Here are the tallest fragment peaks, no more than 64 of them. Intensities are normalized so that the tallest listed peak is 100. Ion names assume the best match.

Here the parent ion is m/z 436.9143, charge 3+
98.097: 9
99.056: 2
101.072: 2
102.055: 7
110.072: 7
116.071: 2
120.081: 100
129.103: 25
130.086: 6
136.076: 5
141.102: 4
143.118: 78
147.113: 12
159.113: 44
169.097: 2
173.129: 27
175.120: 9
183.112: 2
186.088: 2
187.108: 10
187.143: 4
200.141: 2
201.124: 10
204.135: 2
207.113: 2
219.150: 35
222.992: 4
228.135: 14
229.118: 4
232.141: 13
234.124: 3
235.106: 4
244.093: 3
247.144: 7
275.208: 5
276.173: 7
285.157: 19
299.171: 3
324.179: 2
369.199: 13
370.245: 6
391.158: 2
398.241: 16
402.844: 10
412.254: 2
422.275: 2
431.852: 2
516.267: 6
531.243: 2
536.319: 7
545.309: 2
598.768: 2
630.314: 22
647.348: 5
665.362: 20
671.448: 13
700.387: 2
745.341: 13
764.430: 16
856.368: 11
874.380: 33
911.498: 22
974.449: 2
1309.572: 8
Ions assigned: 147.11 is y1 +K, 275.21 is y2 +K, 422.28 is y3 +F, 536.32 is y4 +N, 665.36 is y5 +E, 764.43 is y6 +V, 911.50 is y7 +F, 228.14 is b2 +(cam)-LG, 285.16 is b3 +G, 398.24 is b4 +L, 545.31 is b5 +F, 129.10 is y1-H2O, 130.09 is y1-NH3, 647.35 is y5-H2O, 324.18 is y5-H2O^2, 143.12 is a1, 200.14 is a2, 370.25 is a4, 201.12 is int(VE-CO), 219.15 is int(FV-CO), 229.12 is int(VE), 244.09 is int(EN), 247.14 is int(FV), 276.17 is int(FK), 102.06 is Imm-E, 120.08 is Imm-F
Best hit: (cam)-LGGLFVENFKK
Match probability: 70%
Competing matches: anything else, probability 30%

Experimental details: The sample originates from Verticillium dahliae JR2. The sample: strain: JR2; material: mycelium; medium: simulated xylem medium; time: 2 days; extract: GFP pull-down eluate. Digested with trypsin. Note that the instrument was Q Exactive HF. Peaks come from MaxQuant's processed lists, in which most multiply charged fragments are given as 1+.